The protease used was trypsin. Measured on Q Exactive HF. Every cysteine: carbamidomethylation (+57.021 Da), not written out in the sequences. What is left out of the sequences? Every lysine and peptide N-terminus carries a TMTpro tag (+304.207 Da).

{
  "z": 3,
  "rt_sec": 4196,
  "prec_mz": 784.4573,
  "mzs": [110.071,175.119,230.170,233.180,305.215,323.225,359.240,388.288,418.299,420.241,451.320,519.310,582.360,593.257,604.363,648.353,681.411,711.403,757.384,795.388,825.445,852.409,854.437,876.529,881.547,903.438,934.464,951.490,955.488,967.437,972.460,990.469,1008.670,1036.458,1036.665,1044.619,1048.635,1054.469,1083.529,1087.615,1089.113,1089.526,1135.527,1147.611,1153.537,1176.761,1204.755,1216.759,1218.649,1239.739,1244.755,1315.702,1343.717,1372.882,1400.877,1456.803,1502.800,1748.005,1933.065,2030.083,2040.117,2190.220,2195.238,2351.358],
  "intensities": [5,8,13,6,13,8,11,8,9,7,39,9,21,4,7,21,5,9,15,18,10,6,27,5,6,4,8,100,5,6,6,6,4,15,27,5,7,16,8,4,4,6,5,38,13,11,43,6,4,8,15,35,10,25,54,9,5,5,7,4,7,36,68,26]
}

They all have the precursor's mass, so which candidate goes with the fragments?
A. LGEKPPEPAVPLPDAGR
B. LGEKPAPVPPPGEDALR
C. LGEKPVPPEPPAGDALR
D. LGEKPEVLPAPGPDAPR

It's B: LGEKPAPVPPPGEDALR. Matched fragment ions of the b and y series: 8 for A, 14 for B, 9 for C and 9 for D.

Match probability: 0.99
Interpreted peaks:
mz,ion
175.119,y1
359.240,y3
757.384,y7
854.437,y8
951.490,y9
1147.611,y11
1218.649,y12
1315.702,y13
1748.005,y14
418.299,b1
604.363,b3
1036.665,b4
1204.755,b6
1400.877,b8
934.464,y9-NH3
1008.670,a4
1176.761,a6
1372.882,a8
2351.358,parent
593.257,int PPPGED
305.215,whole tag